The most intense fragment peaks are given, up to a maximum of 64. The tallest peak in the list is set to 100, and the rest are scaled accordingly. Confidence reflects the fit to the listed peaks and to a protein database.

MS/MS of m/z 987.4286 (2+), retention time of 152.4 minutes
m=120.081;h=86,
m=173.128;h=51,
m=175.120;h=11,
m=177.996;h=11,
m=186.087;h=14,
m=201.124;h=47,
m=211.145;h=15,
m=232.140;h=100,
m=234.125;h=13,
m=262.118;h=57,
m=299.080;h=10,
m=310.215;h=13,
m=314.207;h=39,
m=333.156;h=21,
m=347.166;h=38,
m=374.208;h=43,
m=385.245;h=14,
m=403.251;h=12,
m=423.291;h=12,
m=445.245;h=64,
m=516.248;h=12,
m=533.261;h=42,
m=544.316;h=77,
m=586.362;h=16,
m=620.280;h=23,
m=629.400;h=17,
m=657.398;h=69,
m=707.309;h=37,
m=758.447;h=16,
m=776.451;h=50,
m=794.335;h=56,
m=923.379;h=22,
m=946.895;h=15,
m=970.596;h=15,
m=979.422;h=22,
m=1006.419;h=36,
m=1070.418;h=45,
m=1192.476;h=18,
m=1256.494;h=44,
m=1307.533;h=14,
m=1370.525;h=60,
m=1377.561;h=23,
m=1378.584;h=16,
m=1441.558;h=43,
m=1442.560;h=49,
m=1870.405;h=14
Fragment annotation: 175.12 is y1, 232.14 is y2, 347.17 is y3, 620.28 is y5, 707.31 is y6, 794.34 is y7, 923.38 is y8, 1070.42 is y9, 1256.49 is y10, 1370.53 is y11, 1441.56 is y12, 201.12 is b2, 1006.42 is y9-CH4SO, 516.25 is b5-NH3, 173.13 is a2, 186.09 is internal NA, 234.13 is internal FN-CO, 262.12 is internal FN, 333.16 is internal FNA, 120.08 is imm F, 1442.56 is y12+i
Best candidate: SLFNAANWM[Oxidation]ESSSWDGR (99%)
Explained intensity: 57% | Bond coverage: 12 of 16 | From protein: Hydroxymethylglutaryl-CoA synthase, mitochondrial (HMGCS2, P54868) | Observed mass: 1972.843 Da

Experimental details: The sample was obtained from Homo sapiens. Fragmentation technique: HCD.